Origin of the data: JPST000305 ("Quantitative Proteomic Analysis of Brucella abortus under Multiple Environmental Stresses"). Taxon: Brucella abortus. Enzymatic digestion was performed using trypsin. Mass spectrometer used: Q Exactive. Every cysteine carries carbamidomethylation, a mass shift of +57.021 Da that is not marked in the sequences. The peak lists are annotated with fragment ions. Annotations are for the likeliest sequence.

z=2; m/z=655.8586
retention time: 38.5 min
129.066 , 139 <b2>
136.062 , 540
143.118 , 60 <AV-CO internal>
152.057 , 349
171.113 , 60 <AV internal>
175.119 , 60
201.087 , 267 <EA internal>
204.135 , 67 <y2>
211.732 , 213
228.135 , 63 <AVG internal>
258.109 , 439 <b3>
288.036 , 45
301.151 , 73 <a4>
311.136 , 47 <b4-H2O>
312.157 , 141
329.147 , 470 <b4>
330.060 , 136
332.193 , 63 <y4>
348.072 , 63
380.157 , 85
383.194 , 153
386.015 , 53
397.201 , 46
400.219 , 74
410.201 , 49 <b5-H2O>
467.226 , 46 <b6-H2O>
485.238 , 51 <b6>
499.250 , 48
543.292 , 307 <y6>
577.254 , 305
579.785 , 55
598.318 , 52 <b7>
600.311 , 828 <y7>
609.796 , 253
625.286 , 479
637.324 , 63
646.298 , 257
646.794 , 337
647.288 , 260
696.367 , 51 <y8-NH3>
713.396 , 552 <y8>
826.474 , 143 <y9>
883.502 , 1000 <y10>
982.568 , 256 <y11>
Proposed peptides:
  AGEAVGILGPNGAGK - near certain, 99%
Elemental formula: C56H95N17O19; Calculated mass: 1309.6990 Da; Precursor mass error: +2.8 ppm; Share of listed intensity explained: 56%; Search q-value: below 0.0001; Order not shown by the fragments: A1-G2, P10-N11, G12-A13, G14-K15